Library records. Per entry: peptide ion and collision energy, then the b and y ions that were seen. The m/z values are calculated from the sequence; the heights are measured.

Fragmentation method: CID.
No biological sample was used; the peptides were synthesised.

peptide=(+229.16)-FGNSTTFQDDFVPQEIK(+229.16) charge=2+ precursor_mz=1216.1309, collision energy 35
376.2757 (8.0) = y1+
377.2386 (2.0) = b1+
489.3598 (10.0) = y2+
548.3030 (4.0) = b3+
618.4024 (7.0) = y3+
635.3350 (3.0) = b4+
736.3827 (5.0) = b5+
746.4610 (2.0) = y4+
837.4304 (7.0) = b6+
843.5137 (100.0) = y5+
942.5822 (9.0) = y6+
984.4988 (7.0) = b7+
1089.6505 (27.0) = y7+
1112.5574 (8.0) = b8+
1204.6775 (1.0) = y8+
1227.5844 (31.0) = b9+
1319.7045 (6.0) = y9+
1342.6113 (39.0) = b10+
1447.7631 (4.0) = y10+
1489.6797 (28.0) = b11+
1588.7480 (62.0) = b12+
1594.8314 (4.0) = y11+
1695.8792 (3.0) = y12+
1796.9268 (2.0) = y13+
1813.8595 (2.0) = b14+
1883.9589 (1.0) = y14+
1942.9021 (4.0) = b15+

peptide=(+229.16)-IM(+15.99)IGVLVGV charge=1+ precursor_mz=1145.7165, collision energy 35
343.2543 (3.0) = b1+
490.2897 (4.0) = b2+
543.3501 (15.0) = y6+
603.3737 (7.0) = b3+
660.3952 (6.0) = b4+
759.4636 (26.0) = b5+
803.4695 (16.0) = y8+
872.5477 (53.0) = b6+
971.6161 (100.0) = b7+
1028.6376 (70.0) = b8+

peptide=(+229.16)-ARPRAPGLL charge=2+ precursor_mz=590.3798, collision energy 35
245.1860 (2.0) = y2+
301.2073 (9.0) = b1+
302.2074 (2.0) = y3+
313.7029 (2.0) = y6++
355.7348 (17.0) = b4++
391.2534 (17.0) = b5++
399.2602 (19.0) = y4+
440.2798 (14.0) = y8++
457.3084 (26.0) = b2+
468.2905 (31.0) = b7++
470.2973 (14.0) = y5+
524.8325 (100.0) = b8++
554.3612 (7.0) = b3+
626.3984 (3.0) = y6+
710.4623 (14.0) = b4+
723.4512 (57.0) = y7+
781.4995 (9.0) = b5+
879.5523 (4.0) = y8+

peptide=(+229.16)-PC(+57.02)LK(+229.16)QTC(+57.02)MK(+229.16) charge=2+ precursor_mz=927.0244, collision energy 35
376.2757 (67.0) = y1+
384.7009 (4.0) = y4++
448.7302 (6.0) = y5++
487.2536 (16.0) = b2+
543.3307 (7.0) = b5++
667.3469 (2.0) = y3+
683.9012 (3.0) = y7++
739.3901 (49.0) = b8++
763.9165 (4.0) = y8++
768.3945 (7.0) = y4+
896.4531 (100.0) = y5+
957.5956 (20.0) = b4+
1085.6542 (12.0) = b5+
1186.7018 (6.0) = b6+
1253.7111 (22.0) = y6+
1346.7325 (10.0) = b7+
1477.7729 (9.0) = b8+
1526.8257 (18.0) = y8+

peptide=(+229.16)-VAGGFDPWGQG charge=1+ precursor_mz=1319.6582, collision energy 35
400.2757 (2.0) = b2+
457.2972 (2.0) = b3+
514.3187 (3.0) = b4+
544.2514 (3.0) = y5+
661.3871 (5.0) = b5+
776.4140 (100.0) = b6+
873.4668 (1.0) = b7+
920.3897 (2.0) = y9+
991.4268 (4.0) = y10+
1059.5461 (9.0) = b8+
1116.5675 (5.0) = b9+
1244.6261 (16.0) = b10+

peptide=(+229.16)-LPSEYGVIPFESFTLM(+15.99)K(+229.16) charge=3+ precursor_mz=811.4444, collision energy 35
343.2543 (4.1) = b1+
376.2757 (32.9) = y1+
442.7593 (4.1) = y5++
486.2753 (2.7) = y6++
523.3112 (45.2) = y2+
550.7966 (1.4) = y7++
624.3308 (2.7) = y8++
636.3952 (21.9) = y3+
656.3817 (6.8) = b4+
672.8572 (100.0) = y9++
729.3992 (15.1) = y10++
737.4429 (35.6) = y4+
778.9334 (17.8) = y11++
819.4450 (2.7) = b5+
876.4664 (13.7) = b6+
884.5113 (9.6) = y5+
953.4971 (2.7) = y14++
971.5433 (11.0) = y6+
975.5349 (28.8) = b7+
997.0131 (2.7) = y15++
1045.5396 (1.4) = y16++
1088.6189 (90.4) = b8+
1100.5859 (5.5) = y7+
1247.6543 (2.7) = y8+
1332.7401 (1.4) = b10+
1344.7070 (34.3) = y9+
1461.7827 (1.4) = b11+

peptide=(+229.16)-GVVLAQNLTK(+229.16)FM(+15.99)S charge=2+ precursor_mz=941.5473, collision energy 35
386.2601 (15.4) = b2+
485.3285 (30.8) = b3+
598.4125 (30.8) = b4+
669.4497 (15.4) = b5+
741.9741 (76.9) = b10++
757.4116 (15.4) = y4+
797.5082 (23.1) = b6+
815.5082 (69.2) = b11++
858.4592 (100.0) = y5+
889.0259 (76.9) = b12++
911.5512 (30.8) = b7+
971.5433 (7.7) = y6+
1024.6353 (15.4) = b8+
1085.5863 (15.4) = y7+
1125.6830 (7.7) = b9+
1213.6448 (15.4) = y8+
1284.6819 (23.1) = y9+
1397.7660 (15.4) = y10+
1482.9408 (7.7) = b10+
1496.8345 (15.4) = y11+

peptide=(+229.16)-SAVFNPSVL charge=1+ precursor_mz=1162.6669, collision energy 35
388.2393 (8.0) = b2+
415.2551 (1.0) = y4+
487.3078 (20.0) = b3+
634.3762 (25.0) = b4+
748.4191 (100.0) = b5+
845.4719 (7.0) = b6+
846.4720 (1.0) = y8+
932.5039 (23.0) = b7+
1031.5723 (76.0) = b8+

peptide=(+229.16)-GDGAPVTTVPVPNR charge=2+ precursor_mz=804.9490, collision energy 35
287.1917 (8.0) = b1+
386.2146 (14.0) = y3+
402.2186 (69.0) = b2+
459.2401 (16.0) = b3+
485.2831 (3.0) = y4+
491.7876 (2.0) = y9++
530.2772 (39.0) = b4+
575.8326 (5.0) = y11++
582.3358 (29.0) = y5+
627.3300 (4.0) = b5+
661.8568 (4.0) = y13++
681.4042 (10.0) = y6+
726.3984 (18.0) = b6+
782.4519 (62.0) = y7+
827.4460 (4.0) = b7+
883.4996 (14.0) = y8+
928.4937 (12.0) = b8+
982.5680 (3.0) = y9+
1027.5621 (26.0) = b9+
1079.6207 (71.0) = y10+
1124.6149 (3.0) = b10+
1150.6578 (6.0) = y11+
1207.6793 (100.0) = y12+
1223.6833 (25.0) = b11+
1322.7063 (5.0) = y13+
1434.7791 (6.0) = b13+

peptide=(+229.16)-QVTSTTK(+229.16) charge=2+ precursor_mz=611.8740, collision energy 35
333.2052 (1.0) = y4++
358.2288 (79.0) = b1+
376.2757 (43.0) = y1+
383.7290 (2.0) = y5++
457.2972 (49.0) = b2+
477.3234 (15.0) = y2+
558.3448 (42.0) = b3+
645.3769 (14.0) = b4+
665.4031 (40.0) = y4+
746.4246 (8.0) = b5+
766.4508 (100.0) = y5+
847.4723 (15.0) = b6+
865.5192 (89.0) = y6+

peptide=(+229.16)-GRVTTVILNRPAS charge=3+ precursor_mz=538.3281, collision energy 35
222.1500 (10.0) = b2++
274.1397 (17.5) = y3+
287.1917 (2.5) = b1+
322.2081 (5.0) = b4++
372.7319 (15.0) = b5++
385.7296 (15.0) = y7++
422.2661 (35.0) = b6++
430.2408 (12.5) = y4+
443.2928 (10.0) = b2+
478.8082 (80.0) = b7++
485.7876 (40.0) = y9++
544.2838 (30.0) = y5+
585.8457 (2.5) = y11++
592.3716 (30.0) = b9++
643.4089 (5.0) = b4+
657.3679 (100.0) = y6+
663.8962 (12.5) = y12++
670.4222 (32.5) = b10++
744.4565 (5.0) = b5+
754.4672 (2.5) = b12++
770.4519 (67.5) = y7+
843.5250 (15.0) = b6+
869.5203 (22.5) = y8+
956.6090 (10.0) = b7+
970.5680 (7.5) = y9+
1069.6931 (5.0) = b8+
1071.6157 (5.0) = y10+
1170.6841 (2.5) = y11+